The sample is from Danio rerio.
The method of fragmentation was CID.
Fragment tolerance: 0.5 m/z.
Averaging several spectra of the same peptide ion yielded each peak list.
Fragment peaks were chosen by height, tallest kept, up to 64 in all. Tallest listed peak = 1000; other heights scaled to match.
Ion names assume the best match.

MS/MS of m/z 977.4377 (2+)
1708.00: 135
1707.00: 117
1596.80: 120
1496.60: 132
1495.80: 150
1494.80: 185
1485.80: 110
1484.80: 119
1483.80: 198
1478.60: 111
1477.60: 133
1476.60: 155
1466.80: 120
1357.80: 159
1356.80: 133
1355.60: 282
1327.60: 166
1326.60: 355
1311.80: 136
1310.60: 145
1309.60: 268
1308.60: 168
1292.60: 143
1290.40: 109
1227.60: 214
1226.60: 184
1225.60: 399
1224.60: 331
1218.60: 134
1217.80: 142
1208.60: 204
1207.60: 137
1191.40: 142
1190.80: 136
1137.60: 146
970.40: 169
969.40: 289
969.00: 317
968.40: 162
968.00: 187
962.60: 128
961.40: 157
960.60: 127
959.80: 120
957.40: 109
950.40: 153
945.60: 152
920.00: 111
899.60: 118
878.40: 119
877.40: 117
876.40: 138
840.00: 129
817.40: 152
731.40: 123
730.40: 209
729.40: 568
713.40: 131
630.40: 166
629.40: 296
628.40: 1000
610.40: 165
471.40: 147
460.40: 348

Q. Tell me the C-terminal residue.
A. It is lysine (K).

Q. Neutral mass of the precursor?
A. The neutral mass is 1952.861 Da, from (m/z − 1.00728) × 2.

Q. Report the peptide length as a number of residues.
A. 17 amino acid residues.

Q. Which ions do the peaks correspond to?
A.
460.40 → y4
471.40 → b4
610.40 → y6-H2O
628.40 → y6
629.40 → y6 13C
713.40 → b6-NH3
729.40 → y7
730.40 → b6
731.40 → b6 13C
817.40 → b7
876.40 → y8
920.00 → y16 2+
968.40 → prec-H2O 2+
1137.60 → y10
1207.60 → b10-H2O or y11-NH3
1208.60 → b10-NH3
1224.60 → y11
1225.60 → b10
1226.60 → b10 13C
1308.60 → b11-H2O
1309.60 → b11-NH3
1310.60 → b11-NH3 13C
1326.60 → b11
1327.60 → b11 13C
1355.60 → y12
1476.60 → b13-H2O
1477.60 → b13-H2O 13C
1483.80 → y13
1484.80 → y13 13C
1494.80 → b13
1495.80 → b13 13C
1596.80 → y14

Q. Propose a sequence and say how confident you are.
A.
* DQNLQMSC(+57.02)TFTPAPDTK, high

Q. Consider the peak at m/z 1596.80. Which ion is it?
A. m/z 1596.80 = y14; the last 14 residues (LQMSCTFTPAPDTK), charge 1+.

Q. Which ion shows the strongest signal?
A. The ion y6 accounts for m/z 628.40: the last 6 residues (PAPDTK), charge 1+.